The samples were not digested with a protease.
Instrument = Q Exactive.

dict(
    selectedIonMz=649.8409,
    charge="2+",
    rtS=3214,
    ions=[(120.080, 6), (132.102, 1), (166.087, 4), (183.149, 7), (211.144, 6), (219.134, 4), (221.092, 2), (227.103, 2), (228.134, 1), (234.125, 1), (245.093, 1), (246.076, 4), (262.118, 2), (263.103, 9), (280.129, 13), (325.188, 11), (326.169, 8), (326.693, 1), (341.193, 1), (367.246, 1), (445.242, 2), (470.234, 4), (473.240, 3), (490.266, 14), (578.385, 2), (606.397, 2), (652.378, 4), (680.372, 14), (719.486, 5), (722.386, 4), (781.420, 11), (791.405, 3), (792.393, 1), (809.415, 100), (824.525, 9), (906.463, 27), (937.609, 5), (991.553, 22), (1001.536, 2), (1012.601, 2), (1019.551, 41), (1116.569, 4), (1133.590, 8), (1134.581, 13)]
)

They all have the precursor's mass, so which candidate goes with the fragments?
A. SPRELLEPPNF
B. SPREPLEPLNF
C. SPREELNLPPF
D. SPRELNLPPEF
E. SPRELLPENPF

Choice B (SPREPLEPLNF).

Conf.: high
Annotated peaks: 120.080 [immonium F]; 166.087 [y1]; 183.149 [internal PL-CO]; 211.144 [internal PL]; 227.103 [internal EP]; 228.134 [internal LN]; 262.118 [y2-H2O]; 263.103 [y2-NH3]; 280.129 [y2]; 325.188 [internal PLN]; 341.193 [b3]; 470.234 [b4]; 473.240 [y4-NH3]; 490.266 [y4]; 652.378 [a6]; 680.372 [b6]; 722.386 [internal PREPLE]; 781.420 [a7]; 791.405 [b7-H2O]; 792.393 [b7-NH3]; 809.415 [b7]; 906.463 [b8]; 991.553 [a9]; 1001.536 [b9-H2O]; 1019.551 [b9]; 1116.569 [b10-NH3]; 1133.590 [b10]